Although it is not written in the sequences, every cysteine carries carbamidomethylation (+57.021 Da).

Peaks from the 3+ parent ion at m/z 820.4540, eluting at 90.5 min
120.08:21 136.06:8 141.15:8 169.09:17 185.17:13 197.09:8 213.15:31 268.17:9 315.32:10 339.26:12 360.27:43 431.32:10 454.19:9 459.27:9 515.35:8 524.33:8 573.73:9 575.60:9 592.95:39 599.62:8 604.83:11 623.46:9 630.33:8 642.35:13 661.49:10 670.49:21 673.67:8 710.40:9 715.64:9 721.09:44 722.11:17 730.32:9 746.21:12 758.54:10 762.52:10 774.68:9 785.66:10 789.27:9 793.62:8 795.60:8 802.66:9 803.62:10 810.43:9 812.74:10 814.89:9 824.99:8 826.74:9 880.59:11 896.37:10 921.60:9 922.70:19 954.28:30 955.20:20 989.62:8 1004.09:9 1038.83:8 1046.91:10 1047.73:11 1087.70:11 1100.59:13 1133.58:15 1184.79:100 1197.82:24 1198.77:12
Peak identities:
- 661.49: y5
- 1100.59: y9
- 1197.82: y10 +P
- 599.62: y10 2+
- 803.62: y14 2+
- 954.28: y17 2+ +PM[Oxidation]G
- 197.09: b2 +VP
- 268.17: b3 +A
- 454.19: b5 +VS
- 575.60: b12 2+
- 730.32: b15 2+ +LPV
- 721.09: b15-H2O 2+
- 169.09: a2
- 339.26: a4
- 120.08: immonium F
- 1198.77: y10 iso1
Candidates:
* VPAVSVPM[Oxidation]GAHSLPVQVLPFLER: 99%
Molecular formula: C113H183N29O30S; Monoisotopic mass: 2458.3406 Da; Precursor error: -0.2 ppm; Intensity explained: 27%; Backbone bonds with an ion: 10 of 22; Protein's organism: Toxoplasma gondii

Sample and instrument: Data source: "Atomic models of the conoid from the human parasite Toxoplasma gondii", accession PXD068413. The sample was taken from Toxoplasma gondii. Protein digestion was performed with trypsin. Instrument: Orbitrap Eclipse. Expect fragment mass errors of up to 0.5 m/z.